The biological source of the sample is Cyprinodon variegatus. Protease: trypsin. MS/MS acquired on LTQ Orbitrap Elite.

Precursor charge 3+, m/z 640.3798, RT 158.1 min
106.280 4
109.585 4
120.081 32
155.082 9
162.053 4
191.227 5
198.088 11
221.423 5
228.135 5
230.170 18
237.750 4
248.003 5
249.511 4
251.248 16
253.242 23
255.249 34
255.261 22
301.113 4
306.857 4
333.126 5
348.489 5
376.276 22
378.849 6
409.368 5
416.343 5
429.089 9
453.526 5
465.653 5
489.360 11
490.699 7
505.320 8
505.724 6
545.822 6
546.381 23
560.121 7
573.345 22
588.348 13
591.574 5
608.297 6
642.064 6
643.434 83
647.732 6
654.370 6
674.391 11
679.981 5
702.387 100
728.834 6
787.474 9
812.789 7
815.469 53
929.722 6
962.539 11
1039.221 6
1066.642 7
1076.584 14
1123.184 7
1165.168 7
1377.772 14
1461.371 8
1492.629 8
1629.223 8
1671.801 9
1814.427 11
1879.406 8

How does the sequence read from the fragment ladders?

Precursor neutral mass is 1918.118 Da (m/z 640.3798, charge state 3+).

We read the y series from the C-terminus, starting from water plus a proton (19.018):
y1 376.276: +357.258 = K(+229.16)
y2 489.360: +113.084 = L/I
y3 546.381: +57.021 = G
y4 643.434: +97.053 = P
Intact peptide (MH+) less the final y ion: 1275.69 = a gap, not read here

Series: b; read from: N-terminus; start: a proton (1.007):
b 573.345: +572.338 = a gap, not read here
b 702.387: +129.042 = E
b 815.469: +113.082 = L/I
b 962.539: +147.070 = F
b 1076.584: +114.045 = N

Joining the ladders at b 1076.584 and y 643.434: 200.11 = a gap (could be L/I + S, or T + V, in either order)

The steps fix (572.338 Da)ELFN(200.11 Da)PGLK[TMT6plex], where a mass stands for residues that they leave open. Mass does not tell L from I, so L stands for either.

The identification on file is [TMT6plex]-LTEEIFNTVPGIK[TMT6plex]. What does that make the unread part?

572.338 = [TMT6plex]-LTE (calculated 572.337)
200.11 = TV (calculated 200.116)
Whole peptide: calculated 1918.118 Da, measured 1918.118.

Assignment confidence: 0.99
Ions assigned: 120.08 = immonium F | 155.08 = PG internal | 230.17 = whole tag | 376.28 = y1 | 489.36 = y2 | 546.38 = y3 | 573.35 = b3 | 643.43 = y4 | 674.39 = a4 | 702.39 = b4 | 787.47 = a5 | 815.47 = b5 | 962.54 = b6 | 1076.58 = b7